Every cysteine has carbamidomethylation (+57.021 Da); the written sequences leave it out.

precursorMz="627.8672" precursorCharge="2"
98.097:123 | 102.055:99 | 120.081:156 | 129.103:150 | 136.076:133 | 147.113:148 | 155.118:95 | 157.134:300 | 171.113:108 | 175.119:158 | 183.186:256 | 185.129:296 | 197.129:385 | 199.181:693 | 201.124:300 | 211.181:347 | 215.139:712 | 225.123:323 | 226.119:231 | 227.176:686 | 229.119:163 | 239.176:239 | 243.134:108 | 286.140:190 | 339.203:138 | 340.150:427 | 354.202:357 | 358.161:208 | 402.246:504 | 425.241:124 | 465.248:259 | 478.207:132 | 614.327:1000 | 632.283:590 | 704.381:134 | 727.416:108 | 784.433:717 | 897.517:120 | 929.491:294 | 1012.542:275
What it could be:
1) LIVPQLINGCK (confidence 99%)
Modified residues: only the fixed ones
Formula: C56H99N15O15S
Calculated mass: 1253.7166 Da
Precursor mass error: +2.6 ppm
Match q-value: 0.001
From protein: TOG domain-containing protein (gcn-1, B3CJ34)
Protein positions: 2554-2564
Protein's organism: Caenorhabditis elegans
Order not fixed by the main ion series: P4-Q5, N8-C10
Annotated peaks: {"y1": 147.113, "y4": 478.207, "y6": 704.381, "y8": 929.491, "y8++": 465.248, "b2": 227.176, "y1-H2O": 129.103, "a2": 199.181}

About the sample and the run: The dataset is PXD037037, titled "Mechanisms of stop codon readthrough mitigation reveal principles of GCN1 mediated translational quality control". The study's record names Caenorhabditis elegans and Homo sapiens. Enzymatic digestion was performed using trypsin. The fragmentation method was HCD, and the measurements were made on Q Exactive HF.